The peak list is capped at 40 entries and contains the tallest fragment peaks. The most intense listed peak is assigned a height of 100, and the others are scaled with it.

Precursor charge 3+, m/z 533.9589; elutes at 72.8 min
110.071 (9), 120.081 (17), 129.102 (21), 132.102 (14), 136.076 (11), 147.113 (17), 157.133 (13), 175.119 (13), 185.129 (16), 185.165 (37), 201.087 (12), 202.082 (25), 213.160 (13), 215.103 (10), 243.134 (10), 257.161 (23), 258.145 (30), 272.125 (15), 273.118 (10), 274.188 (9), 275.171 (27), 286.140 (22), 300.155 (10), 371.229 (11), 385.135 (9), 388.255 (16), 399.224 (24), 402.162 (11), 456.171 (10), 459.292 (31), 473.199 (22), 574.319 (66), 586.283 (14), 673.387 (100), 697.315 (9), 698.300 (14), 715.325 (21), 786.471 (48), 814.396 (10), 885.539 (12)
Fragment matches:
* 147.11 = y(1)
* 275.17 = y(2)
* 388.26 = y(3)
* 459.29 = y(4)
* 574.32 = y(5)
* 673.39 = y(6)
* 786.47 = y(7)
* 885.54 = y(8)
* 202.08 = b(2)
* 273.12 = b(3)
* 402.16 = b(4)
* 473.20 = b(5)
* 586.28 = b(6)
* 715.33 = b(7)
* 814.40 = b(8)
* 129.10 = y(1)-H2O
* 257.16 = y(2)-H2O
* 258.15 = y(2)-NH3
* 371.23 = y(3)-NH3
* 385.14 = b(4)-NH3
* 456.17 = b(5)-NH3
* 697.32 = b(7)-H2O
* 698.30 = b(7)-NH3
* 157.13 = int(AL-CO)
* 185.13 = int(AL)
* 185.17 = int(VI-CO)
* 201.09 = int(AE)
* 213.16 = int(VI)
* 215.10 = int(VD)
* 243.13 = int(LE)
* 272.13 = int(AEA)
* 286.14 = int(VDA)
* 300.16 = int(DAI)
* 399.22 = int(IVDA)
Call: SNAEALEVIVDAIQK (prob. 99%)
PTMs: none | Calculated monoisotopic mass: 1598.8516 Da | Precursor error: +2.1 ppm | Explained intensity: 91% | Bond coverage: 13 of 14 | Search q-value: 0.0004 | Source protein: Enolase (eno, A0A857DMN4) | Organism: Dehalobacter restrictus | Neutral mass: 1598.855 Da | Residues whose order the peaks leave open: S1-N2

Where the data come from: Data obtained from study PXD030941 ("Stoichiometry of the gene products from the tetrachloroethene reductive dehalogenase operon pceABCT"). This one is from Dehalobacter restrictus. The protease used was trypsin. Instrument: Orbitrap Exploris 480; fragmentation: HCD.